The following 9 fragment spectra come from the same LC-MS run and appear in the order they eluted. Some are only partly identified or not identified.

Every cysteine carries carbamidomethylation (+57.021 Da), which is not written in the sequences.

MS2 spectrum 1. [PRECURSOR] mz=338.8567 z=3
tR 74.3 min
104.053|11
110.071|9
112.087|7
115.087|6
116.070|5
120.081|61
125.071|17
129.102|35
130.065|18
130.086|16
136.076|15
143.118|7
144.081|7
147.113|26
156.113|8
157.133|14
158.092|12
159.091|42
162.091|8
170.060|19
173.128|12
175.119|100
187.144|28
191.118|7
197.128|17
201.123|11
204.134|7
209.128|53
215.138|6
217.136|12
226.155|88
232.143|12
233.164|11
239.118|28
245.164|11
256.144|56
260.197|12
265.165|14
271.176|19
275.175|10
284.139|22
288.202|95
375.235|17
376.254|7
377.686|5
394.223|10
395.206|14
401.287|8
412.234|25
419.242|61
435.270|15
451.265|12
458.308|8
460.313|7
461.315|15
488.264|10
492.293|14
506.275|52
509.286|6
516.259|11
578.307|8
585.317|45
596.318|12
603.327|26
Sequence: no confident match

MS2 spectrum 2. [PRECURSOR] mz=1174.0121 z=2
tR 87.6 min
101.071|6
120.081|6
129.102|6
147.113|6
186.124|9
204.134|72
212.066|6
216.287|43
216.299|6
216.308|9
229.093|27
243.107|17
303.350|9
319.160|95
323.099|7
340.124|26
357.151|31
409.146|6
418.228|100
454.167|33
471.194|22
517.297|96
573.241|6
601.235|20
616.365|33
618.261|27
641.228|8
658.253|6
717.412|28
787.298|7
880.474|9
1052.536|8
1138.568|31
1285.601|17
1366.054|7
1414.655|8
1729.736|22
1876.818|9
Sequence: NNQNCGEEEMSGNYTVVVDGK as its M+3 isotope
Confidence: 0.90
Modified residues: only the fixed ones
Assigned peaks: 147.113 [y(1)], 204.134 [y(2)], 319.160 [y(3)], 418.228 [y(4)], 517.297 [y(5)], 616.365 [y(6)], 717.412 [y(7)], 880.474 [y(8)], 1138.568 [y(11)], 229.093 [b(2)], 357.151 [b(3)], 471.194 [b(4)], 129.102 [y(1)-H2O], 186.124 [y(2)-H2O], 212.066 [b(2)-NH3], 340.124 [b(3)-NH3], 454.167 [b(4)-NH3], 243.107 [internal NQ], 101.071 [imm(Q)]

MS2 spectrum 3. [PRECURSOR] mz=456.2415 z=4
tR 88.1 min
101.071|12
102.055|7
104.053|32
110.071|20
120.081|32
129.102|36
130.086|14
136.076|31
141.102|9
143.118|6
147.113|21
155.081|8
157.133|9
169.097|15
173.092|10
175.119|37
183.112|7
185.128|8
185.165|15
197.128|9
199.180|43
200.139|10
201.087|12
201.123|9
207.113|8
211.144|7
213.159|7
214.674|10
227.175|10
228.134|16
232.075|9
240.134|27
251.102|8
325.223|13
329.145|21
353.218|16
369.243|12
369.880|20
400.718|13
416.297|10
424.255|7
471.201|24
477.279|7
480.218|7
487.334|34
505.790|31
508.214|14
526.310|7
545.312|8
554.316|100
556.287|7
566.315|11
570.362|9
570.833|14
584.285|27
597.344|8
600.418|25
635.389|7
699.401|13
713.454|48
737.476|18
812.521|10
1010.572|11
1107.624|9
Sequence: ACPAALMPGSEHLALKR
Confidence: 0.99
Modified residues: only the fixed ones | Precursor error: -1.1 ppm
Assigned peaks: 175.119 [y(1)], 416.297 [y(3)], 487.334 [y(4)], 600.418 [y(5)], 737.476 [y(6)], 369.243 [y(6)²⁺], 477.279 [y(8)²⁺], 1010.572 [y(9)], 505.790 [y(9)²⁺], 1107.624 [y(10)], 554.316 [y(10)²⁺], 369.880 [y(10)³⁺], 232.075 [b(2)], 471.201 [b(5)], 584.285 [b(6)], 200.139 [y(3)-NH3²⁺], 545.312 [y(10)-H2O²⁺], 556.287 [a(6)], 141.102 [internal PA-CO], 155.081 [internal PG], 157.133 [internal AL-CO], 169.097 [internal PA], 185.128 [internal AL], 240.134 [internal PAA], 353.218 [internal PAAL], 508.214 [internal PGSEH], 102.055 [imm(E)], 104.053 [imm(M)], 110.071 [imm(H)]

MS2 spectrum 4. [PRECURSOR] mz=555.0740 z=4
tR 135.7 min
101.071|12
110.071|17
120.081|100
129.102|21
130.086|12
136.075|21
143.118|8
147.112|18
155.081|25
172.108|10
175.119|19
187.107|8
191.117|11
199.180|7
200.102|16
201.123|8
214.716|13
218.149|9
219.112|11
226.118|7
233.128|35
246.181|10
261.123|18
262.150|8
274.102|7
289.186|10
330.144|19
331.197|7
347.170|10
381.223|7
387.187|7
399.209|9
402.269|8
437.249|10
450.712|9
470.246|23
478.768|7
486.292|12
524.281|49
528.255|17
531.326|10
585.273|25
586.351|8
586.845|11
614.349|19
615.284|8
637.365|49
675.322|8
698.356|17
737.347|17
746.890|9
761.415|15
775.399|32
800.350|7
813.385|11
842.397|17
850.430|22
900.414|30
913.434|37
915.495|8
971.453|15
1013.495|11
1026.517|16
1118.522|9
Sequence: KVN[+0.9840]SAIFPGLQGGPLVHVIAAK
Confidence: 0.85
Other possibilities: something else, probability 0.15
Modified residues: deamidation on N3 | Precursor error: -0.6 ppm
Assigned peaks: 147.112 [y(1)], 218.149 [y(2)], 289.186 [y(3)], 402.269 [y(4)], 531.326 [y(11)²⁺], 486.292 [y(15)³⁺], 614.349 [b(6)], 761.415 [b(7)], 915.495 [b(9)], 129.102 [y(1)-H2O], 130.086 [y(1)-NH3], 201.123 [y(2)-NH3], 586.845 [y(12)-NH3²⁺], 586.351 [a(6)], 274.102 [internal N[+0.9840]SA], 387.187 [internal N[+0.9840]SAI], 101.071 [imm(Q)], 110.071 [imm(H)], 120.081 [imm(F)]

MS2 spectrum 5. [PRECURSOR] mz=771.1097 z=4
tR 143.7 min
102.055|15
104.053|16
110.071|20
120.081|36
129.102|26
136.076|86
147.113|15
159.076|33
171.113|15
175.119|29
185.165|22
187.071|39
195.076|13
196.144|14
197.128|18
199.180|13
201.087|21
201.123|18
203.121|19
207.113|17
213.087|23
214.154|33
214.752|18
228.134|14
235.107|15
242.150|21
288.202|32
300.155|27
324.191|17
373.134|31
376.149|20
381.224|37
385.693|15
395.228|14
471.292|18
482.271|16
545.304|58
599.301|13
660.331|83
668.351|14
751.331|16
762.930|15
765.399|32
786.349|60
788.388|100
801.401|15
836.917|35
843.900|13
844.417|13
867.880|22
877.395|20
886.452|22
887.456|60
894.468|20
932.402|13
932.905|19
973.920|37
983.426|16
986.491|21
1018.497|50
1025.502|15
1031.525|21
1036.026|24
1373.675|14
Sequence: HWDKYFPDFTYAYETVMVQN[+0.9840]GAELR
Confidence: 0.90
Modified residues: deamidation on N20 | Precursor error: +2.7 ppm
Assigned peaks: 175.119 [y(1)], 288.202 [y(2)], 545.304 [y(5)], 660.331 [y(6)], 788.388 [y(7)], 887.456 [y(8)], 1018.497 [y(9)], 877.395 [b(6)], 786.349 [b(12)²⁺], 867.880 [b(13)²⁺], 932.402 [b(14)²⁺], 385.693 [y(7)-H2O²⁺], 973.920 [b(15)-H2O²⁺], 201.087 [internal AE], 201.123 [internal TV], 207.113 [internal YA-CO], 213.087 [internal PD], 228.134 [internal VQ], 235.107 [internal YA], 373.134 [internal N[+0.9840]GAE], 102.055 [imm(E)], 104.053 [imm(M)], 110.071 [imm(H)], 120.081 [imm(F)], 136.076 [imm(Y)], 932.905 [b(14)²⁺ 13C]

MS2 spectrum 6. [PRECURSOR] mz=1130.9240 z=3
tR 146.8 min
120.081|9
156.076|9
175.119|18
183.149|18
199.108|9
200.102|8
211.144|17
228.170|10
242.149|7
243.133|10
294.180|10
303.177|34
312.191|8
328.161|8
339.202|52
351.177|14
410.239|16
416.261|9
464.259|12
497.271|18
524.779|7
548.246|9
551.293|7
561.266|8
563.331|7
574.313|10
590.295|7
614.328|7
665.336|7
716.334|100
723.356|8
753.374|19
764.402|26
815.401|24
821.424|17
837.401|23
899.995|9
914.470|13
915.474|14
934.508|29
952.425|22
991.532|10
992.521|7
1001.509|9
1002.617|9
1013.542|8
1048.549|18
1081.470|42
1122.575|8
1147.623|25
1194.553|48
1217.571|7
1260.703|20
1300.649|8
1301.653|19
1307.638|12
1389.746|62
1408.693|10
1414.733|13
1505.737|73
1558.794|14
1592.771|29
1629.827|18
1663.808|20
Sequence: unidentified

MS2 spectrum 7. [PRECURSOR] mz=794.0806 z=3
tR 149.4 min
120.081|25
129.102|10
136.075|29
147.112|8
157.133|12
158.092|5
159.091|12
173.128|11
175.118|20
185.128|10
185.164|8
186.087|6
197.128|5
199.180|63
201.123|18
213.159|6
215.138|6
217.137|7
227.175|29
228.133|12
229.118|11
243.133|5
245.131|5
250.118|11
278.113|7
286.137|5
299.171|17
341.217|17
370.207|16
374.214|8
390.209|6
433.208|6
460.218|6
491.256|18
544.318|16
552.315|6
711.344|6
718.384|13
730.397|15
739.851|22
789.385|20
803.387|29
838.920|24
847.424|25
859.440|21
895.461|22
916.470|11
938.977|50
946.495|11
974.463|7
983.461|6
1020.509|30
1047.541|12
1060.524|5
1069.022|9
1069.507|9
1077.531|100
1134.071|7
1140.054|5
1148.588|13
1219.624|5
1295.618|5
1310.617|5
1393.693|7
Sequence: LINYSLVVGGTGPLDEWGIAGAR plus a sodium ion in place of a proton (+21.982 Da), site not determined
Confidence: 0.90
Assigned peaks: 175.118 [y(1)], 374.214 [y(4)], 544.318 [y(6)], 730.397 [y(7)], 859.440 [y(8)], 711.344 [y(14)²⁺], 739.851 [y(15)²⁺], 789.385 [y(16)²⁺], 838.920 [y(17)²⁺], 895.461 [y(18)²⁺], 938.977 [y(19)²⁺], 1020.509 [y(20)²⁺], 1077.531 [y(21)²⁺], 1134.071 [y(22)²⁺], 227.175 [b(2)], 341.217 [b(3)], 158.092 [y(1)-NH3], 1069.022 [y(21)-NH3²⁺], 199.180 [a(2)], 157.133 [internal IA-CO], 173.128 [internal SL-CO], 185.128 [internal IA], 185.164 [internal LV-CO], 201.123 [internal SL], 213.159 [internal LV], 228.133 [internal IN], 250.118 [internal NY-CO], 278.113 [internal NY], 299.171 [internal GIAG], 136.075 [imm(Y)], 159.091 [imm(W)]

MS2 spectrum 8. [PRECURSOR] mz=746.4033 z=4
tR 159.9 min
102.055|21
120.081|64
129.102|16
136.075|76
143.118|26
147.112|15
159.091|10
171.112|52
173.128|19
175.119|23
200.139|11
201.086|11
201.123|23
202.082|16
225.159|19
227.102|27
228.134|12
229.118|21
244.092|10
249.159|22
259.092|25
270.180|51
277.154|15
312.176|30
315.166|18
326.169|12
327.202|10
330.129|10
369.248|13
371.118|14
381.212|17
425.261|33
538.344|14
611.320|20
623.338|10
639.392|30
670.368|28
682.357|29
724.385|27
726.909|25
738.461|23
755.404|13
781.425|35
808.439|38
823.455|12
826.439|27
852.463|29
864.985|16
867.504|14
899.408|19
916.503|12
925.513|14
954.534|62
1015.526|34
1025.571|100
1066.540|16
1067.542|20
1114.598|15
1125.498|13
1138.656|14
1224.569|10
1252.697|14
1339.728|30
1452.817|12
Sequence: no peptide assigned

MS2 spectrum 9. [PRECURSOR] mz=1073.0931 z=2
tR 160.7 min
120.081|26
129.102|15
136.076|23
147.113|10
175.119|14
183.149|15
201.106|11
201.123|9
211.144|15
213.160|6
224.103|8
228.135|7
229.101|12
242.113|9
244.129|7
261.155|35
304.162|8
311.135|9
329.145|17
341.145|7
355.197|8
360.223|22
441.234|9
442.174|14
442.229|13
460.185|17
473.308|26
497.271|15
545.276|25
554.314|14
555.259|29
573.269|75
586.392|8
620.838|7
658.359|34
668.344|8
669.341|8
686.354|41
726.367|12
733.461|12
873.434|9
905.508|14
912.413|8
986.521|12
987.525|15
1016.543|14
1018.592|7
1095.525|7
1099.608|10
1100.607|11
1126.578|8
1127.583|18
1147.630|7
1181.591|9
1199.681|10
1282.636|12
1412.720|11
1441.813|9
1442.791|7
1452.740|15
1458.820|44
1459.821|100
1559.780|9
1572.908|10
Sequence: IPSGSMLPTLEIGDFILVNK as its M+1 isotope
Confidence: 0.99
Modified residues: none
Assigned peaks: 147.113 [y(1)], 261.155 [y(2)], 360.223 [y(3)], 473.308 [y(4)], 586.392 [y(5)], 733.461 [y(6)], 905.508 [y(8)], 1018.592 [y(9)], 1147.630 [y(10)], 1458.820 [y(13)], 211.144 [b(2)], 355.197 [b(4)], 442.229 [b(5)], 573.269 [b(6)], 686.354 [b(7)], 1126.578 [b(11)], 129.102 [y(1)-H2O], 244.129 [y(2)-NH3], 555.259 [b(6)-H2O], 668.344 [b(7)-H2O], 183.149 [a(2)], 545.276 [a(6)], 658.359 [a(7)], 213.160 [internal LV], 224.103 [internal PSG-H2O], 242.113 [internal PSG], 329.145 [internal PSGS], 441.234 [internal PTLE], 460.185 [internal PSGSM], 554.314 [internal PTLEI], 120.081 [imm(F)], 669.341 [b(7)-H2O 13C], 1127.583 [b(11) 13C], 1459.821 [y(13) 13C]

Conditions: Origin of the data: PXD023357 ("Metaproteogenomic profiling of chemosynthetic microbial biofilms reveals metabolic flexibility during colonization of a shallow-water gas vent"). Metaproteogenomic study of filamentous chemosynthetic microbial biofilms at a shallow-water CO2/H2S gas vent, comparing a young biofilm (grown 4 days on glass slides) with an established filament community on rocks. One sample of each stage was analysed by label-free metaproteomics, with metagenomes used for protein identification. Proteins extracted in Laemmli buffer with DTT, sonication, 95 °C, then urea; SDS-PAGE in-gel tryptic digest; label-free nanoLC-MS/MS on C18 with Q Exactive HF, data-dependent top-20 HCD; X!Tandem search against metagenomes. Recorded for this sample: organism: microbial mat metagenome (Epsilon- and Gammaproteobacteria); material: filamentous microbial biofilm; setting: shallow-water marine gas vent, about 3 m depth; extract: total protein, Laemmli buffer and urea, in-gel trypsin digest; method: label-free nanoLC-MS/MS, C18, Q Exactive HF, data-dependent acquisition. The proteins had been digested by trypsin.